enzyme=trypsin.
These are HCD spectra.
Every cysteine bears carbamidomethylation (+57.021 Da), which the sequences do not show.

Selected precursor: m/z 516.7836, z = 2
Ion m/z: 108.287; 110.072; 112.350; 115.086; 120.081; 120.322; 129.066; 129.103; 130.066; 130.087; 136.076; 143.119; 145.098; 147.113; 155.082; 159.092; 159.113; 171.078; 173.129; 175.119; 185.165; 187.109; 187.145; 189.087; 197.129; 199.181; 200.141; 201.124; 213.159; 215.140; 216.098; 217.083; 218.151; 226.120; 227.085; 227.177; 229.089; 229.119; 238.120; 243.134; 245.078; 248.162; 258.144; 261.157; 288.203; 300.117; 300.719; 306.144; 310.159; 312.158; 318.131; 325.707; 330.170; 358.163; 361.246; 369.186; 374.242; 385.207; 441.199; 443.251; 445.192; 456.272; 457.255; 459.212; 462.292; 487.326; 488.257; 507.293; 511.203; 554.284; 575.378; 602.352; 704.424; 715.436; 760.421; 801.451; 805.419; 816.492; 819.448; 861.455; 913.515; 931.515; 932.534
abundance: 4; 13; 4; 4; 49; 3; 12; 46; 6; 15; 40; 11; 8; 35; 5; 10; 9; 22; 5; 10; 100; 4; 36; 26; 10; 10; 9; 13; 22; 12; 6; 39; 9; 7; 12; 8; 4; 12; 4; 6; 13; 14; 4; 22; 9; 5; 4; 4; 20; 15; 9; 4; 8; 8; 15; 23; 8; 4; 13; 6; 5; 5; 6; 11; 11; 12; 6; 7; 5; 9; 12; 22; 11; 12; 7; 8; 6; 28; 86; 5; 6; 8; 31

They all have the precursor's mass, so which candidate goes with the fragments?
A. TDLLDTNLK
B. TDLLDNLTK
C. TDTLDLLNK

Pick C, TDTLDLLNK. For the b and y ions, the match counts are 7 for A, 8 for B and 10 for C.

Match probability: 0.99
Interpreted peaks: y1 147.113; y2 261.157; y3 374.242; y4 487.326; y5 602.352; y6 715.436; y7 816.492; y8 931.515; b2 217.083; b3 318.131; y1-H2O 129.103; y1-NH3 130.087; y8-H2O 2+ 457.255; b3-H2O 300.117; a2 189.087; DTL-H2O internal 312.158; DTL internal 330.170; TLDL internal 443.251; DTLD internal 445.192
Probable co-eluting peptide: VLDELTLTK [z=2] - b2 213.159; y2 248.162; y3 361.246; y4 462.292; y5 575.378; y6 704.424; y7 819.448; y8 932.534